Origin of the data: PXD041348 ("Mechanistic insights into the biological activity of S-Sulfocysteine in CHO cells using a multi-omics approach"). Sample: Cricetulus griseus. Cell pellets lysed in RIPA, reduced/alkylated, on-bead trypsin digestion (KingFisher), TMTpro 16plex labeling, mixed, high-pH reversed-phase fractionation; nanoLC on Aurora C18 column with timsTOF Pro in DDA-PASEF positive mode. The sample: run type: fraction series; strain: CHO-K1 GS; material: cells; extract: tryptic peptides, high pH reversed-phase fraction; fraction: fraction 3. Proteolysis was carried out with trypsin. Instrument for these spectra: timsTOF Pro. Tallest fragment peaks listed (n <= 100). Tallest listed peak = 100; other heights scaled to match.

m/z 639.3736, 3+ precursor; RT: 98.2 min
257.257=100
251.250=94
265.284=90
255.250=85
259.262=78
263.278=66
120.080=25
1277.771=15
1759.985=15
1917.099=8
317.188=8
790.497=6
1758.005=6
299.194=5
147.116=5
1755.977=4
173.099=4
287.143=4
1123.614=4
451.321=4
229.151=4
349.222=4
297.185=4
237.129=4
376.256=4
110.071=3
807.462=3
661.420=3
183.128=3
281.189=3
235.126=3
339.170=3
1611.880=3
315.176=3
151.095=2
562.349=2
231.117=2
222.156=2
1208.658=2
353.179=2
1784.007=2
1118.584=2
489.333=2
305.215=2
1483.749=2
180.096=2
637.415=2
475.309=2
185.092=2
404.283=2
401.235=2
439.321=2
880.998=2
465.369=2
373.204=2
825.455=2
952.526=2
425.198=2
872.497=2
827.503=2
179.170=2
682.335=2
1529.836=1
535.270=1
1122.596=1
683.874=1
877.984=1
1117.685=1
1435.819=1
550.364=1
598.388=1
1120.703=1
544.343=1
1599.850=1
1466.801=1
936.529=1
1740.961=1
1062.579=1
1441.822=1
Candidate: [TMTpro]-VASVFRDEASVK[TMTpro], probability 90%
Modifications: a TMTpro tag on the N-terminus and a TMTpro tag on K12; Formula: C73[13C]14H144N18[15N]4O25; Share of listed intensity explained: 7%; Backbone bonds with an ion: 9 of 11; Measured neutral mass: 1915.099 Da; Stretches of unproven order: F5-R6, D7-E8
Assignments: imm. F (120.08); tag ion (305.22); b1 (404.28); y1 (451.32); b3-H2O (544.34); b3 (562.35); y3 (637.42); b4 (661.42); b10 2+ (683.87); y6 (952.53); b7-NH3 (1062.58); b8 (1208.66); y10 (1441.82)